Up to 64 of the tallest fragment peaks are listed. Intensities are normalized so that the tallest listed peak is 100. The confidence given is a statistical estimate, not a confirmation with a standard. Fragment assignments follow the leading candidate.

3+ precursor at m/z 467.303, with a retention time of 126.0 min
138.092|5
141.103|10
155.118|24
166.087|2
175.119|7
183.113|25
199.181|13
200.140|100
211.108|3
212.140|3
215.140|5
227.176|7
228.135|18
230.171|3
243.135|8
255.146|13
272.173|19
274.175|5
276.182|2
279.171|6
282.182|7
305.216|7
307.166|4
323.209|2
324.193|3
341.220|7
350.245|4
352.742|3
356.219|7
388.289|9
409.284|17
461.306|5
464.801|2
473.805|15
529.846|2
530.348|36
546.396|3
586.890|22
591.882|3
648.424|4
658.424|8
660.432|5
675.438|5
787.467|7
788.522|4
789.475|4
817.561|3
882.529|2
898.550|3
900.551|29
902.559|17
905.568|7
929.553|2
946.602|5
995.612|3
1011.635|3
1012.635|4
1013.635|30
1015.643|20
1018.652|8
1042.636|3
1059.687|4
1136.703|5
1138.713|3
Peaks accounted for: 175.12 (y1), 199.18 (int. LI-CO), 200.14 (a2), 211.11 (b2-NH3), 215.14 (int. LE-CO), 227.18 (int. LI), 228.14 (b2), 243.14 (int. LE), 255.15 (y2-NH3), 272.17 (y2), 305.22 (intact tag), 323.21 (b3-H2O), 324.19 (b3-NH3), 341.22 (b3), 352.74 (y3²⁺), 356.22 (int. ILE), 409.28 (y4²⁺), 461.31 (p-H2O³⁺), 464.80 (y5-H2O²⁺), 473.81 (y5²⁺), 530.35 (y6²⁺), 546.40 (int. LK[TMTpro]), 586.89 (y7²⁺), 675.44 (int. ELK[TMTpro]), 788.52 (int. LELK[TMTpro]), 817.56 (y4), 946.60 (y5), 1059.69 (y6)
Candidate sequences:
* NLILELK[TMTpro]PR (99%)
Modifications: a TMTpro tag on K7 | Chemical formula: C58[13C]7H115N15[15N]2O16 | Intensity explained: 55% | Bond coverage: 7 of 8 | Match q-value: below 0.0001 | Protein: Unconventional myosin-Va (Myo5a, Q99104) | Position in protein: 1488-1496 | Taxon: Mus musculus | Order not shown by the fragments: N1-L2

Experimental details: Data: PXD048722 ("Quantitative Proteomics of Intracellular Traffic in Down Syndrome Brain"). Sample organism: Mus musculus. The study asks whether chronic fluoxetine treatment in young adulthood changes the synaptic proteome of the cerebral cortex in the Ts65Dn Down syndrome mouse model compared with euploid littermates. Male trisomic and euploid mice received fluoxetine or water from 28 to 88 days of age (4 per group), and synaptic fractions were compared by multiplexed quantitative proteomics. Cortex synaptic (Triton-insoluble) fraction; urea/thiourea extraction, barocycler trypsin digestion, TMTpro 16plex labelling, high-pH reversed-phase fractionation with concatenation; nanoLC C18 on Orbitrap Eclipse with FAIMS (CV -45/-60/-75), HCD MS2. Sample details: strain: Ts65Dn x B6C3F1 offspring; material: cerebral cortex synaptic fraction; extract: Triton-insoluble synaptic fraction. Proteins were cut into peptides with trypsin.